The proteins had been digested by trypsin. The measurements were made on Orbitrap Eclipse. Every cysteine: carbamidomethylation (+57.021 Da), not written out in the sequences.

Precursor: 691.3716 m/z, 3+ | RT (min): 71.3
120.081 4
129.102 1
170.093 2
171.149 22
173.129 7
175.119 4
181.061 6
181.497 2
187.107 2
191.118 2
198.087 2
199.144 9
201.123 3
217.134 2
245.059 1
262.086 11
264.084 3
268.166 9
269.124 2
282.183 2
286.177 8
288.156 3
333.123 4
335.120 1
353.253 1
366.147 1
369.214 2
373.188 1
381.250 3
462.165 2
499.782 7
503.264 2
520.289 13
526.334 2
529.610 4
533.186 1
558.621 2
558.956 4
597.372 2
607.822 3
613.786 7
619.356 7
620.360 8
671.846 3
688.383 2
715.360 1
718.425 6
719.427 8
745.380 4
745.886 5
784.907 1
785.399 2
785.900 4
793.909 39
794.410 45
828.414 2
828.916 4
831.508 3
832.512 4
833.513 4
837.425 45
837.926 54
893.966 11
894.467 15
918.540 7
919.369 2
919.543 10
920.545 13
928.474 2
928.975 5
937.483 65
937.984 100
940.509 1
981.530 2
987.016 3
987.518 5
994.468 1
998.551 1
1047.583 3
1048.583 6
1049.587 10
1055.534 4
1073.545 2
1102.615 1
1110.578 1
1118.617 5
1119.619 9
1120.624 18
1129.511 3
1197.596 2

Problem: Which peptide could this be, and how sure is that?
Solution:
  VVSISPFQSEGPRPVMVSR [99%]

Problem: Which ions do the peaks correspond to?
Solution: 937.984 -> y17²⁺ M+1, 937.483 -> y17²⁺, 837.926 -> y15²⁺ M+1, 794.410 -> y14²⁺ M+1, 837.425 -> y15²⁺, 793.909 -> y14²⁺, 171.149 -> a2, 894.467 -> y16²⁺ M+1, 893.966 -> y16²⁺, 199.144 -> b2, 268.166 -> b3-H2O, 286.177 -> b3, 499.782 -> y9²⁺, 987.518 -> y18²⁺ M+1, 745.886 -> y13²⁺ M+1, 928.975 -> y17-NH3²⁺, 828.916 -> y15-NH3²⁺, 120.081 -> imm. F, 745.380 -> y13²⁺, 175.119 -> y1, 785.900 -> y14-NH3²⁺ M+1, 987.016 -> y18²⁺, 288.156 -> int(SIS), 381.250 -> b4-H2O, 607.822 -> y11²⁺, 671.846 -> y12²⁺, 688.383 -> y6, 785.399 -> y14-NH3²⁺, 828.414 -> y15-H2O²⁺, 981.530 -> y9-NH3, 928.474 -> b9-NH3, 1197.596 -> y11-NH3, 998.551 -> y9, 784.907 -> y14-H2O²⁺, 373.188 -> int(PFQ), 1110.578 -> y10-NH3
Probably mixed in: NM[Oxidation]AESLVVPTFR, charge 2, m/z 690.35; its peaks: 262.086 -> b2, 333.123 -> b3, 462.165 -> b4, 520.289 -> y4, 619.356 -> y5, 718.425 -> y6, 831.508 -> y7, 918.540 -> y8, 1047.583 -> y9, 1118.617 -> y10